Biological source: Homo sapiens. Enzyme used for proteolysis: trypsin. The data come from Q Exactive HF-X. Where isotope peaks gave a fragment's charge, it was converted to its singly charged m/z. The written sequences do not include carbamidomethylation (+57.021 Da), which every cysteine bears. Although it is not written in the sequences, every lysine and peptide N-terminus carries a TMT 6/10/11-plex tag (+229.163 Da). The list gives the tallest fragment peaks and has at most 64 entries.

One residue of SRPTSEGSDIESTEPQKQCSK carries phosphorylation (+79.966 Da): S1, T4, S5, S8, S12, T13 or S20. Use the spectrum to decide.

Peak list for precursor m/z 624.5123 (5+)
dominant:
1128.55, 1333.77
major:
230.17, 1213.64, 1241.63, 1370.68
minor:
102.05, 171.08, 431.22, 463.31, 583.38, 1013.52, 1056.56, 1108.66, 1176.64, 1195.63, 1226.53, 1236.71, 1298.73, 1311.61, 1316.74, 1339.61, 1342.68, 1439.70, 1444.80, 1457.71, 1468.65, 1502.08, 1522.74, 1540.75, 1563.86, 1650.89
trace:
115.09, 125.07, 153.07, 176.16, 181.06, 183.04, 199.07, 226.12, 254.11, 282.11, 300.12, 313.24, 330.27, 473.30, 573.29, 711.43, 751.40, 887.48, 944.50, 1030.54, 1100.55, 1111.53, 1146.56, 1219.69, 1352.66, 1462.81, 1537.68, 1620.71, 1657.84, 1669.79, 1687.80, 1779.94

S8, not S5, is consistent with b6 at 887.48 and b7 at 944.50. Evidence: b6 at 887.48 and b7 at 944.50. Fits S8. Does not fit T4. On the basis of b9 at 1226.53, b10 at 1339.61 and b11 at 1468.65, the site that fits is S8, not S12. SRPTSEGS[+79.9663]DIESTEPQKQCSK, with S8 as the site.

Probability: 0.98
Ion assignments: 102.05 [E immonium]; 226.12 [PQ internal]; 230.17 [whole tag]; 431.22 [IEST internal]; 463.31 [y2]; 473.30 [b2]; 583.38 [PQK internal]; 711.43 [PQKQ internal]; 751.40 [y4]; 887.48 [b6]; 944.50 [b7]; 1013.52 [b8-H3PO4]; 1108.66 [y5]; 1128.55 [b9-H3PO4]; 1219.69 [y6-NH3]; 1226.53 [b9]; 1236.71 [y6]; 1241.63 [b10-H3PO4]; 1311.61 [a10]; 1316.74 [y7-NH3]; 1333.77 [y7]; 1339.61 [b10]; 1370.68 [b11-H3PO4]; 1444.80 [y8-H2O]; 1457.71 [b12-H3PO4]; 1462.81 [y8]; 1468.65 [b11]; 1537.68 [b12-H2O]; 1563.86 [y9]; 1650.89 [y10]; 1687.80 [b14-H3PO4]; 1779.94 [y11]